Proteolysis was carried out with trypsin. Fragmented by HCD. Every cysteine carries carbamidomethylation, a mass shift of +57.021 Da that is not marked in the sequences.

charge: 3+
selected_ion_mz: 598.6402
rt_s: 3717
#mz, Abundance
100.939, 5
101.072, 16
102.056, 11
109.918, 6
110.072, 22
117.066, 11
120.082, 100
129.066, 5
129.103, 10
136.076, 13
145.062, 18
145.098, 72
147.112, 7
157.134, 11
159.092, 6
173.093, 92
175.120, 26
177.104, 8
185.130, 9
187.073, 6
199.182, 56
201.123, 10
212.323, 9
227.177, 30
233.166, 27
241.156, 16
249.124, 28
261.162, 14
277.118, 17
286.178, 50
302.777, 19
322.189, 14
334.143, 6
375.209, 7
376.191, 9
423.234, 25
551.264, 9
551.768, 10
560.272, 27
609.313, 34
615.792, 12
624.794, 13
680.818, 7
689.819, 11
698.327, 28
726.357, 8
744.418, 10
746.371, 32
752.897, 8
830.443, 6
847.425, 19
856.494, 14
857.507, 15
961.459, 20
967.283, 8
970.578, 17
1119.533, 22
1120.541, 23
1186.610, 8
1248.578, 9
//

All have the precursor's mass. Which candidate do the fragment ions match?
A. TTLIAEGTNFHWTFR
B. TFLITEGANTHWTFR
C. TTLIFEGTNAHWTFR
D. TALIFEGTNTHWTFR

Option D, TALIFEGTNTHWTFR. Matching b and y ions: 5 for A, 8 for B, 5 for C and 14 for D.

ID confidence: 0.99
Peak annotations:
* 102.06 = imm. E
* 110.07 = imm. H
* 120.08 = imm. F
* 145.10 = a(2)+
* 157.13 = internal AL-CO
* 159.09 = imm. W
* 173.09 = b(2)+
* 175.12 = y(1)+
* 185.13 = internal AL
* 187.07 = internal EG
* 199.18 = internal LI-CO
* 227.18 = internal LI
* 233.17 = internal IF-CO
* 249.12 = internal TF
* 261.16 = internal IF
* 277.12 = internal FE
* 286.18 = b(3)+
* 322.19 = y(2)+
* 334.14 = internal FEG
* 423.23 = y(3)+
* 551.26 = y(9)-H2O++
* 551.77 = y(9)-NH3++
* 560.27 = y(9)++
* 609.31 = y(4)+
* 615.79 = y(10)-H2O++
* 624.79 = y(10)++
* 689.82 = y(11)-NH3++
* 698.33 = y(11)++
* 746.37 = y(5)+
* 847.43 = y(6)+
* 961.46 = y(7)+
* 1119.53 = y(9)+
* 1120.54 = y(9)+ M+1
* 1248.58 = y(10)+